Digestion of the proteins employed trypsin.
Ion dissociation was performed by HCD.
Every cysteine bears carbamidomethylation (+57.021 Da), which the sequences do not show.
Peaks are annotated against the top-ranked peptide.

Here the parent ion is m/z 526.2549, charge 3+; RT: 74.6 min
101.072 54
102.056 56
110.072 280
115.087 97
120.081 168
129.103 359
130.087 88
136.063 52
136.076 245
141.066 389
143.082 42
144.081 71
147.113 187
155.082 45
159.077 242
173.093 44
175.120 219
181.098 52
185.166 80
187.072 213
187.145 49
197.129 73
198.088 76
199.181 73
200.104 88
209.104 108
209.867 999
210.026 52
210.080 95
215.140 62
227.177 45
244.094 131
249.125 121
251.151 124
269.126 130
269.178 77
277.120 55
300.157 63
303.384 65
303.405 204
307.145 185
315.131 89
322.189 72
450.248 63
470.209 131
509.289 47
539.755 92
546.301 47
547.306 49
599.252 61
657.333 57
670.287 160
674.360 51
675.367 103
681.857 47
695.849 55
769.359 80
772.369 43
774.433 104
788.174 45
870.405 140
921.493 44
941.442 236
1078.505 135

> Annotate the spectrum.
y1-H2O = 129.103, imm(H) = 110.072, imm(Y) = 136.076, a2 = 159.077, y8 = 941.442, b2 = 187.072, y1 = 147.113, y2 = 307.145, y5 = 670.287, y7 = 870.405, y9 = 1078.505, b3 = 244.094, y3 = 470.209, y9^2 = 539.755, b4 = 315.131, y1-NH3 = 130.087, internal-GAA = 200.104, y6 = 769.359, internal-AIH = 322.189, internal-VAE = 300.157, y4 = 599.252, imm(E) = 102.056, y13^2 = 695.849

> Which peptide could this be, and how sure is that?
ADGAAIHATVAEYCK
P(correct): 99%

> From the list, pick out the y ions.
y1, y2, y3, y4, y5, y6, y7, y8, y9 and y13.

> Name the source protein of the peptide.
NADH-ubiquinone oxidoreductase 75 kDa subunit, mitochondrial (ND-75, Q94511), residues 495 to 509 (shared; other genes: 1).